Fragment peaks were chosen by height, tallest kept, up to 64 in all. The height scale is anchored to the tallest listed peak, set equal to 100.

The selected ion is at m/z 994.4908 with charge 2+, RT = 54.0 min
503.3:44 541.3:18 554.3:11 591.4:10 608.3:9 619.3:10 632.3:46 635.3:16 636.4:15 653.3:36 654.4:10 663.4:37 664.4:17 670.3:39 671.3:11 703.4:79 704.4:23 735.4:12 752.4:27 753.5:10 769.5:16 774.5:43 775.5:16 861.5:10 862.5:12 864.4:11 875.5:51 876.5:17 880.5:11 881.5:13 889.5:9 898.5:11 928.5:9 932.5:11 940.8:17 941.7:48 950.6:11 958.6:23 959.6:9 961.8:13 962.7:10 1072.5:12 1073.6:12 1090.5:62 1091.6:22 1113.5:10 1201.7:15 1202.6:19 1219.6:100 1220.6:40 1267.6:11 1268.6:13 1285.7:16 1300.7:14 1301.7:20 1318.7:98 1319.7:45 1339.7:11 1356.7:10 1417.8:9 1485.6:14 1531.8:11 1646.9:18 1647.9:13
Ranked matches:
  NNLDNVVENTTAAESQIR (0.99)
PTMs: none; Chemical formula: C80H134N26O33; Theoretical neutral mass: 1986.9607 Da; Precursor error: +3.2 ppm; Share of listed intensity explained: 71%; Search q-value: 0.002; Order not shown by the fragments: N1-L3, N9-T10, S15-R18
What each peak is: {"y4": 503.3, "b5-17": 554.3, "y5": 632.3, "b6-17": 653.3, "b6-17 isotope": 654.4, "b6": 670.3, "b6 isotope": 671.3, "y6": 703.4, "y6 isotope": 704.4, "b7-17": 752.4, "b7-17 isotope": 753.5, "b7": 769.5, "y7": 774.5, "y7 isotope": 775.5, "y8": 875.5, "y8 isotope": 876.5, "b8-18 or y16^2": 880.5, "b8": 898.5, "y10-18": 1072.5, "y10": 1090.5, "y10 isotope": 1091.6, "b10": 1113.5, "y11-17": 1202.6, "y11": 1219.6, "y11 isotope": 1220.6, "b12-18": 1267.6, "b12-17": 1268.6, "b12": 1285.7, "y12": 1318.7, "y12 isotope": 1319.7, "b13": 1356.7, "y13": 1417.8, "b14": 1485.6, "y14": 1531.8, "y15": 1646.9, "y15 isotope": 1647.9}

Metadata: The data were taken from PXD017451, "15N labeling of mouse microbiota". Sample conditions: organism: Mus musculus gut microbiota; material: stool; treatment: 15N-labelled diet; mixture: labelled sample plus unlabelled day 0 reference. Proteins were digested with trypsin. The fragmentation method was CID, and the measurements were made on LTQ Orbitrap Elite. Low-resolution MS/MS; allow 0.5 m/z on fragment masses.